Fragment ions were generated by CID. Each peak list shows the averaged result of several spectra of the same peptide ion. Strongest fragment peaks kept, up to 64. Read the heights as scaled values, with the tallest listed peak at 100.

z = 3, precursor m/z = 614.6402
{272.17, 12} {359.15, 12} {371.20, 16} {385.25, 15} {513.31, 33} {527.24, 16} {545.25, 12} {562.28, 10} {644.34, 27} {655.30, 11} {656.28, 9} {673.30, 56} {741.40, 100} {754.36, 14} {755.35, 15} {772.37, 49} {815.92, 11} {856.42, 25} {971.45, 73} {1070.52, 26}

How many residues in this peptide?
16 residues.

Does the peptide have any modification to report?
None to report.

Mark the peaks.
741.40  y6
971.45  y8
673.30  b6
772.37  b7
513.31  y4
644.34  y5
1070.52  y9
856.42  y7
371.20  y6++
527.24  b5-H2O
755.35  b7-NH3
385.25  y3
754.36  b7-H2O
359.15  internal TEQ
545.25  b5
272.17  y2
655.30  b6-H2O
656.28  b6-NH3

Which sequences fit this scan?
SQVTEQVVDDPMQIPR (99%)

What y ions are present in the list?
y2, y3, y4, y5, y6, y7, y8 and y9.

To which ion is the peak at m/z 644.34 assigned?
m/z 644.34 is assigned as y5, that is, the last 5 residues (MQIPR), charge 1+.